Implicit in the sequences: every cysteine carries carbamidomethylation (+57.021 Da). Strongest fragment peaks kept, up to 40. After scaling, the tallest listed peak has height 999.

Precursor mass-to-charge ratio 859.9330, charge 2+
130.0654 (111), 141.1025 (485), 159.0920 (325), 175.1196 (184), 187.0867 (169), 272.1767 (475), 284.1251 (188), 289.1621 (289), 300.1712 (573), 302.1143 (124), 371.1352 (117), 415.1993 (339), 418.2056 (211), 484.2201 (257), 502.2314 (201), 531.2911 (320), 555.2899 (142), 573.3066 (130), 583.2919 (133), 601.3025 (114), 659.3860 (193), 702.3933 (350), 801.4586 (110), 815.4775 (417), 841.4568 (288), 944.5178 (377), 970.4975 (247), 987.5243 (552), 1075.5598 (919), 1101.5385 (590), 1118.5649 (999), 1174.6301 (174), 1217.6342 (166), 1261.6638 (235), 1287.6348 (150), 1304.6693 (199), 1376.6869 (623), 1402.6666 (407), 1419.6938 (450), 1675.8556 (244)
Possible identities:
1) LWDSVMEGVK[Carbamyl]LENR [85%]
2) something unlisted [15%]
PTMs: carbamylation on K10 | Molecular formula: C74H119N21O24S | Mass error: +3.3 ppm | Intensity explained: 65% | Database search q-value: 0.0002 | Neutral mass: 1717.851 Da | Residues whose order the peaks leave open: L1-W2, E7-G8
Annotated peaks:
175.1196  y1
289.1621  y2
418.2056  y3
531.2911  y4
702.3933  y5
801.4586  y6
987.5243  y8
1118.5649  y9
1217.6342  y10
1304.6693  y11
1419.6938  y12
300.1712  b2
415.1993  b3
502.2314  b4
601.3025  b5
841.4568  y7-NH3
970.4975  y8-NH3
1101.5385  y9-NH3
1287.6348  y11-NH3
1402.6666  y12-NH3
484.2201  b4-H2O
583.2919  b5-H2O
272.1767  a2
573.3066  a5
302.1143  internal-WD
159.0920  imm W

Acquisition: Source species: Enterobacter cloacae. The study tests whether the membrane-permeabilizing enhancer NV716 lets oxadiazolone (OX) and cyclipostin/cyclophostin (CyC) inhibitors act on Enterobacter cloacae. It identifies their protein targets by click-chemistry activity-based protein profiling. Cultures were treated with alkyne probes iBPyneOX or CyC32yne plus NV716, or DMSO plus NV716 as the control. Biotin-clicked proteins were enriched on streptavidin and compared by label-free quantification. Experimental condition: strain: ATCC 23355; material: cell lysate; extract: streptavidin enrichment of click-labelled proteins. The protease used was trypsin. Instrument of acquisition: Q Exactive Plus. Where isotope peaks gave a fragment's charge, it was converted to its singly charged m/z.